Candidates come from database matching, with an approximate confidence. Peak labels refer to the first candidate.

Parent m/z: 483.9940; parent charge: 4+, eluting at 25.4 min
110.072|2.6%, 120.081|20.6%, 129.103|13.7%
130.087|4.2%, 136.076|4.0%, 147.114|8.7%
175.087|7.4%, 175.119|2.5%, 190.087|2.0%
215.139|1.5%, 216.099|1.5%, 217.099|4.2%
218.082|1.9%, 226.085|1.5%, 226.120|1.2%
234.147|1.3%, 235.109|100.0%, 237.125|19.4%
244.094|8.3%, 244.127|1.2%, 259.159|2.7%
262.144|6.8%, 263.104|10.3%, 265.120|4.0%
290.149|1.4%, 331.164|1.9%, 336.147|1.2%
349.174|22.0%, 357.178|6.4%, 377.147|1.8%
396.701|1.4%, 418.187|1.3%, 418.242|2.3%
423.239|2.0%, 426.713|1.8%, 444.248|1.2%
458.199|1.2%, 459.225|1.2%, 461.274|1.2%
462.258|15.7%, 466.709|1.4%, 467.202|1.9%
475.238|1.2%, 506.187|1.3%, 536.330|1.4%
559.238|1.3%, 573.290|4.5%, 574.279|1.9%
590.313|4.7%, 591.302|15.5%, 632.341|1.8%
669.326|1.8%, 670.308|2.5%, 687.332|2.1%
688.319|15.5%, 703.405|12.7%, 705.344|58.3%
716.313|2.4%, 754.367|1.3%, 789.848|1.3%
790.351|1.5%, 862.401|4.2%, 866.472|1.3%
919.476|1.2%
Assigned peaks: {"175.119": "y1", "290.149": "y2", "418.242": "y3", "259.159": "y4(2+)", "632.341": "y5", "919.476": "y8", "789.848": "y13(2+)", "349.174": "b6-17(2+)", "110.072": "immonium H", "136.076": "immonium Y", "790.351": "y13(2+)+i"}
Rank 1: KILDEDHYGMVDVKDR
Confidence: 90%
Modifications: none
Precursor error: +3.0 ppm
Share of listed intensity explained: 10%
Backbone bonds with an ion: 7 of 15
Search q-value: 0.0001
Protein match: Lon protease homolog, mitochondrial (PIM1, P36775)
Position in protein: 594-609
Organism: Saccharomyces cerevisiae
Measured neutral mass: 1931.947 Da
Order not fixed by the main ion series: K1-L3, D4-Y8, G9-V11
Likely interfering peptide: DFNELSDK, charge 2, m/z 484.22; its peaks: y1 147.114, b2 263.104, b3 377.147, y4 462.258, b4 506.187, y5 591.302, y6 705.344

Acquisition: Organism: Saccharomyces cerevisiae. The proteins underwent trypsin digestion. Fragmentation | HCD.